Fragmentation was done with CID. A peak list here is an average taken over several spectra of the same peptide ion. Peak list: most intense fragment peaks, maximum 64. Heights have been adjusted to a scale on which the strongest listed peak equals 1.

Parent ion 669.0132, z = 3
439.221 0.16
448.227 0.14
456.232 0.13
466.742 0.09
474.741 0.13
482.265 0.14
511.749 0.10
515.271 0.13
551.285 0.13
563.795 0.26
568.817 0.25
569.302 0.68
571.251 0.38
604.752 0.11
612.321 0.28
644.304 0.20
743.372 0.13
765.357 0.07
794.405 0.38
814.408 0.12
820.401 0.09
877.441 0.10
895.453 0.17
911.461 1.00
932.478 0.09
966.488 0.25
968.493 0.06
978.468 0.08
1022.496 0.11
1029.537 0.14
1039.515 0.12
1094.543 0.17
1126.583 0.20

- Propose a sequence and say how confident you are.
  #1 RPDISPQTAQPAVSSHWK [0.99]

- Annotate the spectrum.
  * 439.221 = b8-H2O++
* 448.227 = b8++
* 456.232 = y8++
* 474.741 = b9-H2O++
* 482.265 = b4
* 511.749 = y9-NH3++
* 551.285 = b5-H2O
* 569.302 = b5
* 644.304 = y5
* 743.372 = y6
* 794.405 = b7
* 814.408 = y7
* 877.441 = b8-H2O
* 895.453 = b8
* 911.461 = y8
* 966.488 = b9
* 1022.496 = y9-NH3
* 1039.515 = y9
* 1094.543 = b10

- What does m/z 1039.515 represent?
  m/z 1039.515 represents y9, namely the last 9 residues (QPAVSSHWK), charge 1+.